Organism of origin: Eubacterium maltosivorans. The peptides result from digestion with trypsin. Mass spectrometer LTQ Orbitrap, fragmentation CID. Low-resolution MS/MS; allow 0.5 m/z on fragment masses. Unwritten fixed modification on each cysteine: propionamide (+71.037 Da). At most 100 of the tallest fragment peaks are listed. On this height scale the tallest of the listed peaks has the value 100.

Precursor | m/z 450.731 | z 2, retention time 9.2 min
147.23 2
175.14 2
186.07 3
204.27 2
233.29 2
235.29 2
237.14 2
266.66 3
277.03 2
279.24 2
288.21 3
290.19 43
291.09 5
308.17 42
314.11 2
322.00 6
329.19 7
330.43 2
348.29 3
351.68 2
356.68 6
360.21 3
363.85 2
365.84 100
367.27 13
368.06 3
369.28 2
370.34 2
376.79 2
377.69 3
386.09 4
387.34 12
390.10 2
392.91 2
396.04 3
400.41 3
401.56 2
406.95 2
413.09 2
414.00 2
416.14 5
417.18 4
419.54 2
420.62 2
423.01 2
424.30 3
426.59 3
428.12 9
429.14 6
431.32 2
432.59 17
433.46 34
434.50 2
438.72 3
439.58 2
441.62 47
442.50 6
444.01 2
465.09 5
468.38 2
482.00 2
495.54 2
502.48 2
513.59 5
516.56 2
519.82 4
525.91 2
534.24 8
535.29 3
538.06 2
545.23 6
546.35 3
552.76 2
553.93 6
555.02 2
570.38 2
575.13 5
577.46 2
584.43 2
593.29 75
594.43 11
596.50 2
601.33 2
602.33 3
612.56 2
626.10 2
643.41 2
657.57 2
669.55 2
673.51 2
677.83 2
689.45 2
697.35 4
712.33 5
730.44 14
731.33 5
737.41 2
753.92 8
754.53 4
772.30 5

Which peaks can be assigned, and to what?
147.23: y1; 204.27: y2; 290.19: b3-H2O; 308.17: b3; 365.84: y6++; 367.27: y3; 387.34: b4-H2O; 441.62: precursor-H2O++; 534.24: b5; 535.29: b5 isotope; 593.29: y5; 594.43: y5 isotope; 697.35: b6; 712.33: y6-H2O; 730.44: y6; 731.33: y6 isotope

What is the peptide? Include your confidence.
GIHPEYGK
Match confidence: very high, 98%

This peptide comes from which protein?
Large ribosomal subunit protein bL31 (rpmE, A0A4P9CF31), residues 4 to 11.

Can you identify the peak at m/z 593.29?
Ion y5 is the peak at m/z 593.29: the last 5 residues (PEYGK), charge 1+.

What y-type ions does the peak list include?
y1, y2, y3, y5 and y6.